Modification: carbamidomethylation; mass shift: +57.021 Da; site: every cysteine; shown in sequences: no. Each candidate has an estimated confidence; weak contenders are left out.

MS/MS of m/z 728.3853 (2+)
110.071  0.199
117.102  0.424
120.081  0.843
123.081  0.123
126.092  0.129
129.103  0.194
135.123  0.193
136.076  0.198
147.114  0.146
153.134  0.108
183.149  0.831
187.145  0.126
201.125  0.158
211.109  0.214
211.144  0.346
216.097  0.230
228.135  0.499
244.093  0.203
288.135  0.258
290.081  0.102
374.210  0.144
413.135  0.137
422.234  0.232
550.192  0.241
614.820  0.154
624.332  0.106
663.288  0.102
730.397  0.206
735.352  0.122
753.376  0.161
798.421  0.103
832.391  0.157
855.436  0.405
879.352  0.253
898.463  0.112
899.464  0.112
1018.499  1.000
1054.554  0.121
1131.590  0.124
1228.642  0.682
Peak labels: 153.134 = y1, 798.421 = y7, 855.436 = y8, 1018.499 = y9, 1131.590 = y10, 1228.642 = y11, 614.820 = y11++, 228.135 = b2, 135.123 = y1-H2O, 211.109 = b2-NH3, 216.097 = internal-GGT, 374.210 = internal-PIY, 136.076 = imm Y
Best match: VQPIYGGTNEIMK(+6.02)
Certainty: 0.99
Modified residues: a heavy SILAC label on K13
Theoretical neutral mass: 1454.7535 Da
Cleavages seen: 6 of 12
Protein's organism: Mus musculus
Observed mass: 1454.756 Da

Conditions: Source organism: Mus musculus. Digestion protease: trypsin. The peptide ions were fragmented by HCD; the mass spectrometer was Orbitrap Exploris 480.